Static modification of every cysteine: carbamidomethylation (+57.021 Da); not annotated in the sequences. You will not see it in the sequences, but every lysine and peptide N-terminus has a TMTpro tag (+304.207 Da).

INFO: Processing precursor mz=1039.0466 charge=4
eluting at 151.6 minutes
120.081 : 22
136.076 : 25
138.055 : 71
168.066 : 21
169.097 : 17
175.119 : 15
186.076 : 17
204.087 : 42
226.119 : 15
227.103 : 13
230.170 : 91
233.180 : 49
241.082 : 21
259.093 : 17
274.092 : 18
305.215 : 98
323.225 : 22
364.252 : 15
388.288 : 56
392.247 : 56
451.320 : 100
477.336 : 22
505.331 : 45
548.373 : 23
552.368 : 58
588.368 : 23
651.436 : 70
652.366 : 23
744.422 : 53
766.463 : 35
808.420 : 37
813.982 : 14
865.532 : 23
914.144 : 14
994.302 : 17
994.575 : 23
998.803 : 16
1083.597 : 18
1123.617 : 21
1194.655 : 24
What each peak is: y1 (451.320), y2 (552.368), y3 (651.436), y4 (766.463), y5 (865.532), y6 (994.575), y7 (1123.617), y8 (1194.655), y9++ (813.982), b1 (392.247), b2 (505.331), b3 (652.366), b3-CH4SO (588.368), b5-H3PO4 (808.420), a1 (364.252), a2 (477.336), int(PE) (227.103), int(EE-H2O) (241.082), int(EE) (259.093), imm F (120.081), cleaved tag (305.215)
Candidate: SLM[Oxidation]SS[Phospho]PEDLTKDFEELKAEEVDVTK
Confidence: 0.65
Other candidates: SLM[Oxidation]S[Phospho]SPEDLTKDFEELKAEEVDVTK - 0.35
Protein match: Microtubule-associated protein 1B (MAP1B, P46821); Organism: Homo sapiens

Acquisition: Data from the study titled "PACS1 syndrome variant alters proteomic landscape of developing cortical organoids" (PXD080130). The sample originates from Homo sapiens. Conditions of this sample: material: cortical organoids. Digestion of the proteins employed trypsin. Recorded with HCD fragmentation (instrument: Orbitrap Fusion Lumos).